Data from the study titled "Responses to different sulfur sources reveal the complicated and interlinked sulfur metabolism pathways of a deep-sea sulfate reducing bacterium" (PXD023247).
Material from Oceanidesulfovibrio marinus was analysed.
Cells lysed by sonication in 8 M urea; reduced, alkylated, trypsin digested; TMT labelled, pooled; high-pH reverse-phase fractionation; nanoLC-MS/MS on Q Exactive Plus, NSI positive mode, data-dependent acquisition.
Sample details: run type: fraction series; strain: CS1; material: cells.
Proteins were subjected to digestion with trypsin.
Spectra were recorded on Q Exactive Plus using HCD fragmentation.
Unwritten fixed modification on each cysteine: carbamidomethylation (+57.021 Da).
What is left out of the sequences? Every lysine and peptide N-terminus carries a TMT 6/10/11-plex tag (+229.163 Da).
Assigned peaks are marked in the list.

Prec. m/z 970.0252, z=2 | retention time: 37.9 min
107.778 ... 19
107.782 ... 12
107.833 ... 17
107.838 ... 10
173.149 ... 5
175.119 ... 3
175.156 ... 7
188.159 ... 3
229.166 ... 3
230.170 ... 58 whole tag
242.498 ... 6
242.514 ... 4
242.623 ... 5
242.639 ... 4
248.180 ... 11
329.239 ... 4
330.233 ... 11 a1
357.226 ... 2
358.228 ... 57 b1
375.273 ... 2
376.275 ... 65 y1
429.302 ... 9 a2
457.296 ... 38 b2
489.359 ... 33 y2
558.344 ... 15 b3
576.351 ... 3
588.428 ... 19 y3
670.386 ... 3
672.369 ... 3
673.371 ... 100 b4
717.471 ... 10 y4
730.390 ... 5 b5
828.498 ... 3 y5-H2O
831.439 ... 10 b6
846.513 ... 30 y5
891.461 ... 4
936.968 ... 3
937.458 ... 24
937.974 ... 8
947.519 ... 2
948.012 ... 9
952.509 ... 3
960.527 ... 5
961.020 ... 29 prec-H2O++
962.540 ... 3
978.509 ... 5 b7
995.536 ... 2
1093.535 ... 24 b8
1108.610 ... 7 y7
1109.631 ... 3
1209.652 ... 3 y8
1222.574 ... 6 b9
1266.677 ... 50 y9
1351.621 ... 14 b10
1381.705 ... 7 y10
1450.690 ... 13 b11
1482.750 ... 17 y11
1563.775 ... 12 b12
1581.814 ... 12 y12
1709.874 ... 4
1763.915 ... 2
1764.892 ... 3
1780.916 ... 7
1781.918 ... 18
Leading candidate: QVTDGTFDEEVLK, probability 0.99
Modifications: only the fixed ones; Chemical formula: C80[13C]8H141N17[15N]2O29; Error: +0.4 ppm; Bonds covered: 12 of 12; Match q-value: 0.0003; Protein's organism: Oceanidesulfovibrio marinus; Precursor neutral mass: 1938.036 Da; Cleavage: one end was not made by the enzyme; Order not shown by the fragments: none